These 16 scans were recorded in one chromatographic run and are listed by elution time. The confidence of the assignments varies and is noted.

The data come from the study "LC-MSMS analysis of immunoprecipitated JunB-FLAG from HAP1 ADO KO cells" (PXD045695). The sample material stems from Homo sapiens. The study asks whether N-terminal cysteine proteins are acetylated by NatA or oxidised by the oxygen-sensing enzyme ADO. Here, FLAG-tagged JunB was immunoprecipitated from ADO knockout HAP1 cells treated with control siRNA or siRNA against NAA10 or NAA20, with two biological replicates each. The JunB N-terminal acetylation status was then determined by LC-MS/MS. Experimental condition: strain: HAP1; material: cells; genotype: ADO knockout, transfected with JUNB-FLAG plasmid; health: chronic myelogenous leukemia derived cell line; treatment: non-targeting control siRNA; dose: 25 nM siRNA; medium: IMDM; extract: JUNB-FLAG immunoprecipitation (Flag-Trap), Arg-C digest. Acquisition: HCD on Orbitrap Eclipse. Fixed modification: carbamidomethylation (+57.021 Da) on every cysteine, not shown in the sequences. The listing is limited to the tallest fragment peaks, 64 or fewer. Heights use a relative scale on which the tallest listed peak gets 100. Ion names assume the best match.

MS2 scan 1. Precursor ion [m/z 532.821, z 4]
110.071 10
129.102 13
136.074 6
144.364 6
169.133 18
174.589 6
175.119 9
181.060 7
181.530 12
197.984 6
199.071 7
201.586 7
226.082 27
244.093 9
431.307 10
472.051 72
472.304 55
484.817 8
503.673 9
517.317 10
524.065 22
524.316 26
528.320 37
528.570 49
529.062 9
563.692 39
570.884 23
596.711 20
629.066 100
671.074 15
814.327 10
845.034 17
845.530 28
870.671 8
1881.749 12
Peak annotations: nothing assigned
Assignment: unassigned

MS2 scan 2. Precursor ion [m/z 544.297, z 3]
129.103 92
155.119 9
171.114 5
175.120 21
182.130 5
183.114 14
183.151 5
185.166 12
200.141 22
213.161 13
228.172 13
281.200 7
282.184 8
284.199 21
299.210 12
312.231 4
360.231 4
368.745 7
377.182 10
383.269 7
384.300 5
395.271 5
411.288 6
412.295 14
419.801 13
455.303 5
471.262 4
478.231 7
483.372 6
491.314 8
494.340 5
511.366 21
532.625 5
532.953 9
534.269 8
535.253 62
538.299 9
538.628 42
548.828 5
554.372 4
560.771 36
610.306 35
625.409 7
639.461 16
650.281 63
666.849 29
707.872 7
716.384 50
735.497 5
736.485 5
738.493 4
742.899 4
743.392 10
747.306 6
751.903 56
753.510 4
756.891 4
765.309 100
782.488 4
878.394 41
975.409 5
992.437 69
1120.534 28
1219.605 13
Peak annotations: nothing assigned
Assignment: no reliable match

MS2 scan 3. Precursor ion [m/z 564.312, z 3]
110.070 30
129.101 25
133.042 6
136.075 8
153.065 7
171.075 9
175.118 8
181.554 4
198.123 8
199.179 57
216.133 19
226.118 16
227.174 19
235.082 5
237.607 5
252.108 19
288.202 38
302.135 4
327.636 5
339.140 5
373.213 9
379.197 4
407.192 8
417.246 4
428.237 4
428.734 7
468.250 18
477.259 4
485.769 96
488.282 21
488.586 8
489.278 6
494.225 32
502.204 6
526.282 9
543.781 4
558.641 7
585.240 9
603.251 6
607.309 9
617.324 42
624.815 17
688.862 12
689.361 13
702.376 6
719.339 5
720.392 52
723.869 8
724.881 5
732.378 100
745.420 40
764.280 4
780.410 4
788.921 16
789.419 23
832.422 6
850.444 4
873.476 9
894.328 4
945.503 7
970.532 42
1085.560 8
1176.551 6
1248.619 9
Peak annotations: nothing assigned
Assignment: unidentified
A peptide near this m/z would explain some peaks: LLSKYDPQKEAELR [z=3] - 175.118 y1, 227.174 b2, 288.202 y2, 417.246 y3, 488.282 y4, 617.324 y5, 720.392 b6, 745.420 y6, 873.476 y7, 945.503 b8, 970.532 y8, 1085.560 y9, 1248.619 y10

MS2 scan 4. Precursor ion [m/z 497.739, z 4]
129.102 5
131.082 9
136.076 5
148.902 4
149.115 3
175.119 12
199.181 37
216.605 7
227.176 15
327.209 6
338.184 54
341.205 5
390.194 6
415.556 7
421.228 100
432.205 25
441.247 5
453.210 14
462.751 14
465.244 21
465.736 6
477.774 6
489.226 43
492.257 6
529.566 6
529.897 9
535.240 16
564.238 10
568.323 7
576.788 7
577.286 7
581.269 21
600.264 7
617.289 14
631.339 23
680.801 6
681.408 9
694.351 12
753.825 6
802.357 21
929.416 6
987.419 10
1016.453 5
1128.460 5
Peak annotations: 175.119 y1, 432.205 y3, 216.605 y3++, 489.226 y4, 617.289 y5, 753.825 y12++, 802.357 y13++, 535.240 y13+++, 227.176 b2, 600.264 y5-NH3, 680.801 y11-NH3++, 929.416 y16-NH3++, 199.181 a2
Assignment: IISAPEMRQESEQGPCR
Confidence in the match: 90%
Share of listed intensity explained: 35% | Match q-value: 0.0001

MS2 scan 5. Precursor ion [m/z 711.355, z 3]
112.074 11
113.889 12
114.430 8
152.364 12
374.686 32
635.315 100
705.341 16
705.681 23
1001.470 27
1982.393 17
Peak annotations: 374.686 y6++, 1001.470 b9, 705.341 parent-H2O+++, 705.681 parent-NH3+++
Assignment: ACVGNAYHKQLAALNCSVR
Confidence in the match: 45%
Other contenders: another sequence or form, 55%

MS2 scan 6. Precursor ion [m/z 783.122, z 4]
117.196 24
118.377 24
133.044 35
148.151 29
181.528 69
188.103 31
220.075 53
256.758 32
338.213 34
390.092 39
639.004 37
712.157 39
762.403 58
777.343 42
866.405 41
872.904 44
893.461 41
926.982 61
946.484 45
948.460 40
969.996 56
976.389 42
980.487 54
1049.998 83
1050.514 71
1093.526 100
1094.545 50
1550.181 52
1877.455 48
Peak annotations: nothing assigned
Assignment: no peptide assigned

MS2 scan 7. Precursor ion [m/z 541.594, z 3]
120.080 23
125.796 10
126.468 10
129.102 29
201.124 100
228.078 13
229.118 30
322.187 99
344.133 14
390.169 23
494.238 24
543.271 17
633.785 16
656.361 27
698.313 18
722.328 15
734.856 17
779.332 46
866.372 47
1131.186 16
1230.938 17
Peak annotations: nothing assigned
Assignment: no reliable match

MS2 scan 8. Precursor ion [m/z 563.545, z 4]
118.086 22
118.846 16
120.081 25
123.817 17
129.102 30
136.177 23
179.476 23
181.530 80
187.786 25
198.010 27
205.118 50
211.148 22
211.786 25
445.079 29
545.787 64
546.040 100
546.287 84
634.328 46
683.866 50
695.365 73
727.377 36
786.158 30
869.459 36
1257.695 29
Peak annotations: nothing assigned
Assignment: no reliable match

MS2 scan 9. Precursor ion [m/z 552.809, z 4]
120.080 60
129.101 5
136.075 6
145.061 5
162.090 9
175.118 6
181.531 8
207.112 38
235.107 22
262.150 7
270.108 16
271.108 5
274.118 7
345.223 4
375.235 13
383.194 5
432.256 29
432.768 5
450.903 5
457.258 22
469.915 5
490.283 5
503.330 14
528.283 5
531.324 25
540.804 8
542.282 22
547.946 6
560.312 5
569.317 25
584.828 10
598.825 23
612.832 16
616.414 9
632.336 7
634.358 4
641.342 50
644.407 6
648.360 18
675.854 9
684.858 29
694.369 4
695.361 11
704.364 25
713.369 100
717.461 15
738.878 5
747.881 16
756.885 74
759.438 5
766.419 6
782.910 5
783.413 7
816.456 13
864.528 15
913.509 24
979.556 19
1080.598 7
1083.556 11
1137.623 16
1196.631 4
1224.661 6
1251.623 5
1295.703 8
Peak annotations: 175.118 y1, 345.223 y3, 432.256 y4, 531.324 y5, 644.407 y6, 759.438 y7, 816.456 y8, 913.509 y9, 457.258 y9++, 1083.556 b9, 542.282 b9++, 1196.631 b10, 598.825 b10++, 1295.703 b11, 648.360 b11++, 782.910 b14++, 270.108 int. PGD, 383.194 int. PGDI, 783.413 b14++ 13C
Assignment: KWRPIASDEIVPGDIVSIGR
Confidence in the match: 99%
Share of listed intensity explained: 26% | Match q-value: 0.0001

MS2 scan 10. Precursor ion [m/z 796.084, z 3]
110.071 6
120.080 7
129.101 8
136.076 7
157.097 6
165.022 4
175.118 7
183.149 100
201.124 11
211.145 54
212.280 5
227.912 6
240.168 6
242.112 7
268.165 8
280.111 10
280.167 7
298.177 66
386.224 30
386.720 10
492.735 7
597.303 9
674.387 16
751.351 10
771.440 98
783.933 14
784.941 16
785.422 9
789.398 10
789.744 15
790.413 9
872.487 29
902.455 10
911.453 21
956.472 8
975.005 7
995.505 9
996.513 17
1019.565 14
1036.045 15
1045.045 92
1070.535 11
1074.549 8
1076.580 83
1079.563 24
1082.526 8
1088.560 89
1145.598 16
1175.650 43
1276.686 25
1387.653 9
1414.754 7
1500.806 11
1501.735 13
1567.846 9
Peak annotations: nothing assigned
Assignment: no peptide assigned

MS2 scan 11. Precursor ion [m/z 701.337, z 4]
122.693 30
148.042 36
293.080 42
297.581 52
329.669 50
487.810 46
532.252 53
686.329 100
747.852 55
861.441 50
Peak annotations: 532.252 y4, 747.852 y13++
Assignment: CGSQFSIALTKDGQVYSWGKGDNQR
Confidence in the match: 50%
Other contenders: another sequence or form, 50%

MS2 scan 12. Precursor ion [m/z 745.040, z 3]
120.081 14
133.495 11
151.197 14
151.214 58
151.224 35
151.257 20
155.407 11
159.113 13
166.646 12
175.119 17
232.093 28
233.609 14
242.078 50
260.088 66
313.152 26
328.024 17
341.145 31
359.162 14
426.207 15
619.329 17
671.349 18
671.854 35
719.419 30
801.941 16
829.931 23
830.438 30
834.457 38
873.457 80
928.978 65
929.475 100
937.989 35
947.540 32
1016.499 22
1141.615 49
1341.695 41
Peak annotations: nothing assigned
Assignment: unidentified

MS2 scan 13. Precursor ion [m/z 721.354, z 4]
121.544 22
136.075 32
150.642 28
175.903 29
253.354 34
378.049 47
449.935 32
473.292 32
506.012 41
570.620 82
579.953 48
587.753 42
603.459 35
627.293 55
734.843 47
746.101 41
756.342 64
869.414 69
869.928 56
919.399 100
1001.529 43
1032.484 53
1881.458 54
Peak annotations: nothing assigned
Assignment: no reliable match

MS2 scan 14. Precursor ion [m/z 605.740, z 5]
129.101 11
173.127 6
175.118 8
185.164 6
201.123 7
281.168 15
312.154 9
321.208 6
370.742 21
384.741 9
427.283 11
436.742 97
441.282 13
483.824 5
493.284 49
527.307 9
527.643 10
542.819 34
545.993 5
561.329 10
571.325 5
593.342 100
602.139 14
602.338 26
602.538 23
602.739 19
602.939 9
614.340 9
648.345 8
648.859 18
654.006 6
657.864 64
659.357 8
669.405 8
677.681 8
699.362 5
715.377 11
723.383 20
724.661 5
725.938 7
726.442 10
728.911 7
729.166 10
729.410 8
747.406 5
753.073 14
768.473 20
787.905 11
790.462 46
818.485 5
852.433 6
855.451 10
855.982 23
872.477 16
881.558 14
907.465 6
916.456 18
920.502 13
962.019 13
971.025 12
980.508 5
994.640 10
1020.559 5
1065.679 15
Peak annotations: nothing assigned
Assignment: unidentified

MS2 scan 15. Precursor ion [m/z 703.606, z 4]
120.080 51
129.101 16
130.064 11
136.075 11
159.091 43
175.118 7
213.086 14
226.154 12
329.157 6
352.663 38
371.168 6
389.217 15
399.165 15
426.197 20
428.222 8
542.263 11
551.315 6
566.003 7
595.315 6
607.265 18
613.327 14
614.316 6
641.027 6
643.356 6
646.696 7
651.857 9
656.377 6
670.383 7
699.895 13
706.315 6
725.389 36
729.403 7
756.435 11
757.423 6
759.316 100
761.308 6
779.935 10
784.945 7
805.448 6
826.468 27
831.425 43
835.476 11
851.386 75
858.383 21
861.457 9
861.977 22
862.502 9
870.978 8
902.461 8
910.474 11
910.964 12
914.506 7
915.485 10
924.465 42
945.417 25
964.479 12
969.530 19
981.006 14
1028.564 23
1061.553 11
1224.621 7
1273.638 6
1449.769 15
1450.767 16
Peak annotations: nothing assigned
Assignment: none found

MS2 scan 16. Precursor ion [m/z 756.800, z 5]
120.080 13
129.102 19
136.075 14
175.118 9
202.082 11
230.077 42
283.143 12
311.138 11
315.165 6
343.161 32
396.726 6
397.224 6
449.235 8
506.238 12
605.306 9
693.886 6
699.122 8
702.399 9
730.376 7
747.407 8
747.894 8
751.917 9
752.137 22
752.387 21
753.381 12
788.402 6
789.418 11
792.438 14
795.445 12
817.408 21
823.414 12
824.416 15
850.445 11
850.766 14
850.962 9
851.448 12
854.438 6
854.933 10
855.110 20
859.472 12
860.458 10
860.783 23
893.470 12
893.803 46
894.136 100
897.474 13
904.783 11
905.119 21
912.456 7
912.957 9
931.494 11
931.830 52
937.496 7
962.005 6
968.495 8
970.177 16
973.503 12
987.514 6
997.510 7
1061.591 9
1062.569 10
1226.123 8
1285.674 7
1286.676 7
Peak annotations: 175.118 y1, 449.235 y3, 1061.591 y8, 702.399 y11++, 751.917 y12++, 795.445 y13++, 859.472 y14++, 693.886 y11-NH3++, 850.962 y14-NH3++, 753.381 parent-NH3^5, 120.080 Imm-F
Assignment: [+42.0106]-SAFSEAALEKKLSELSNSQQSVQTLSLWLIHHR
Confidence in the match: 30%
Other contenders: SAFSEAALEK[+42.0106]KLSELSNSQQSVQTLSLWLIHHR, 15%; SAFSEAALEKK[+42.0106]LSELSNSQQSVQTLSLWLIHHR, 15%; another sequence or form, 40%
The peaks do not settle the modification site.